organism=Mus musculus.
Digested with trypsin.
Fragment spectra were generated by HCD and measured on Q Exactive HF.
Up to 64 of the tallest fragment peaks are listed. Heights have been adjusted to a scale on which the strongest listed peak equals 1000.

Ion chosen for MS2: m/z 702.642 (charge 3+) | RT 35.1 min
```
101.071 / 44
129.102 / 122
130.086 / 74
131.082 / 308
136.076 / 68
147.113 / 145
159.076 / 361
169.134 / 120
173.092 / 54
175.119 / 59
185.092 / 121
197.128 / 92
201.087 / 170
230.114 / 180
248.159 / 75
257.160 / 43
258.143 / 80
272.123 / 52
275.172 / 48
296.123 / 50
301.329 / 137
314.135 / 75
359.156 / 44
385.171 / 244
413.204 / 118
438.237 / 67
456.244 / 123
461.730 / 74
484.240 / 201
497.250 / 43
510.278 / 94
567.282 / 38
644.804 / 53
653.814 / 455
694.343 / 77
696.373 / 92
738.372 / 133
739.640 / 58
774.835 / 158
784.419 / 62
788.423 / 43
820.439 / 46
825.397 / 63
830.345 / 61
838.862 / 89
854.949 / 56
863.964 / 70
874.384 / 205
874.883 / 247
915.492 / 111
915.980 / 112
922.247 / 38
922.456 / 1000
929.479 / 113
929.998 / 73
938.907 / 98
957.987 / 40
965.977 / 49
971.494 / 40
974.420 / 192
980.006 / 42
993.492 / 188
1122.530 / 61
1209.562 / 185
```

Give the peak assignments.
147.113: y1 +K, 275.172: y2 +Q, 438.237: y3 +Y, 567.282: y4 +E, 774.835: y12++, 838.862: y13++ +Q, 874.384: y14++ +A, 938.907: y15++ +E, 974.420: y16++ +A, 159.076: b2 +SA, 230.114: b3 +A, 359.156: b4 +E, 129.102: y1-H2O, 130.086: y1-NH3, 257.160: y2-H2O, 258.143: y2-NH3, 830.345: y13-NH3++, 131.082: a2, 272.123: internal AAE, 101.071: imm(Q), 136.076: imm(Y), 874.883: y14++ M+1

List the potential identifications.
1. SAAEAQGMSREEYEEYQK, 99%
Probable co-eluting peptide: VPSEAPSPMPTHR [z=2] - 175.119: y1, 197.128: b2, 413.204: b4, 484.240: b5, 510.278: y4, 738.372: y6, 922.456: y8, 993.492: y9, 1122.530: y10, 1209.562: y11